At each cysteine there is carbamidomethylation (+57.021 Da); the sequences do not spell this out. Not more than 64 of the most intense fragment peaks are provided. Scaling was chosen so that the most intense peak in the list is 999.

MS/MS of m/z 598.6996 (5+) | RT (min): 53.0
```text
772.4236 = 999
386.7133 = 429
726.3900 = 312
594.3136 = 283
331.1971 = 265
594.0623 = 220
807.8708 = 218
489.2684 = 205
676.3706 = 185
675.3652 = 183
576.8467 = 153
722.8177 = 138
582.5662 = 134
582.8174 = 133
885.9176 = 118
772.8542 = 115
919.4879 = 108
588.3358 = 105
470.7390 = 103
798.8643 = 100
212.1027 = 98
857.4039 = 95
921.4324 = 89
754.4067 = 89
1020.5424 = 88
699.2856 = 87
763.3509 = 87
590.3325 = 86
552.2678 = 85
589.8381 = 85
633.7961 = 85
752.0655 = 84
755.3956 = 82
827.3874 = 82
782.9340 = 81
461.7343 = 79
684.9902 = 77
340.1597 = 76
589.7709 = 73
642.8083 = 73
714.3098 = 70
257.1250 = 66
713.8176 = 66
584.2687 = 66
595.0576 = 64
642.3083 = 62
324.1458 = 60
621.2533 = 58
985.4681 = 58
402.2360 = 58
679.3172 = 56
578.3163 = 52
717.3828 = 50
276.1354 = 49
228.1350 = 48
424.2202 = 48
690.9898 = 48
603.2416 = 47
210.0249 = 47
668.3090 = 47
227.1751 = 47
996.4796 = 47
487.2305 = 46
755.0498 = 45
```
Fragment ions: 331.1971 (y_3), 402.2360 (y_4), 489.2684 (y_5), 588.3358 (y_6), 675.3652 (y_7), 772.4236 (y_8), 386.7133 (y_8(2+)), 919.4879 (y_9), 1020.5424 (y_10), 621.2533 (b_6), 642.8083 (b_11(2+)), 722.8177 (b_12(2+)), 807.8708 (b_14(2+)), 857.4039 (b_15(2+)), 885.9176 (b_16(2+)), 921.4324 (b_17(2+)), 985.4681 (b_18(2+)), 690.9898 (b_19(3+)), 754.4067 (y_8-18), 755.3956 (y_8-17), 603.2416 (b_6-18), 552.2678 (b_10-18(2+)), 633.7961 (b_11-18(2+)), 713.8176 (b_12-18(2+)), 714.3098 (b_12-17(2+)), 763.3509 (b_13-18(2+)), 798.8643 (b_14-18(2+)), 228.1350 (internal AVG), 257.1250 (internal GAQ), 276.1354 (internal FQ)
Sequences that fit:
1. EGPAHEPKFQYCVAVGAQTFPSVSAPSK 0.90
Elemental formula: C134H201N35O41S
Calculated monoisotopic mass: 2988.4440 Da
Precursor error: +5.9 ppm
Explained intensity: 56%
Bond coverage: 15 of 27
Protein match: Double-stranded RNA-specific adenosine deaminase (ADAR, P55265)
Position in protein: 638-665

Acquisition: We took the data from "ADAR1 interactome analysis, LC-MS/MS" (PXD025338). The sample was sourced from Homo sapiens. Conditions of this sample: strain: HEK-293T; material: cells. The sample was digested using trypsin. Instrument: Q Exactive (fragmentation by HCD).